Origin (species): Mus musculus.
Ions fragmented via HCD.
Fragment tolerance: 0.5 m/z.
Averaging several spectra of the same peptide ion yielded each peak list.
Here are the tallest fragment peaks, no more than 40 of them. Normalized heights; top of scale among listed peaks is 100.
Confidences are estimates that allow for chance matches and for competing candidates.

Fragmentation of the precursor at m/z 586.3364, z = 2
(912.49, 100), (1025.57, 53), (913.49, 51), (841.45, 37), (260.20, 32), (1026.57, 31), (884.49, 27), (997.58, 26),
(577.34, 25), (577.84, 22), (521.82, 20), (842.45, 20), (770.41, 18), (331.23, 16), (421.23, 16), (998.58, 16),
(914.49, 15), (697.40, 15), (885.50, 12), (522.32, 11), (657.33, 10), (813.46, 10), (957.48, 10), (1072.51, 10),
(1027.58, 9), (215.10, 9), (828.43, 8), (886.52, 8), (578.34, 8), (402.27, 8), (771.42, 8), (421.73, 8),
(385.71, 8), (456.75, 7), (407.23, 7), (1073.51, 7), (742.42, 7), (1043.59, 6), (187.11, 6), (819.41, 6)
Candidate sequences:
  VC[Carbamidomethyl]AAIFHLLK (confidence 0.99)
PTMs: carbamidomethylation on C2; Calculated mass: 1170.6583 Da; Matched intensity: 70%; Cleavages seen: 7 of 9; Protein: NACHT, LRR and PYD domains-containing protein 4E (Nlrp4e, Q66X19); Protein positions: 457-466; Taxon: Mus musculus
Labelled peaks:
(912.49, 100) <y8>, (1025.57, 53) <b9>, (913.49, 51) <y8 isotope>, (841.45, 37) <y7>, (260.20, 32) <y2>, (1026.57, 31) <b9 isotope>, (884.49, 27) <a8>, (997.58, 26) <a9>,
(577.34, 25) <prec-H2O^2+>, (577.84, 22) <none>, (521.82, 20) <none>, (842.45, 20) <y7 isotope>, (770.41, 18) <y6>, (331.23, 16) <b3>, (421.23, 16) <y7^2+>, (998.58, 16) <none>,
(914.49, 15) <none>, (697.40, 15) <none>, (885.50, 12) <none>, (522.32, 11) <none>, (657.33, 10) <y5>, (813.46, 10) <none>, (957.48, 10) <none>, (1072.51, 10) <y9>,
(1027.58, 9) <none>, (215.10, 9) <none>, (828.43, 8) <none>, (886.52, 8) <none>, (578.34, 8) <none>, (402.27, 8) <b4>, (771.42, 8) <y6 isotope>, (421.73, 8) <none>,
(385.71, 8) <y6^2+>, (456.75, 7) <none>, (407.23, 7) <none>, (1073.51, 7) <y9 isotope>, (742.42, 7) <none>, (1043.59, 6) <none>, (187.11, 6) <none>, (819.41, 6) <none>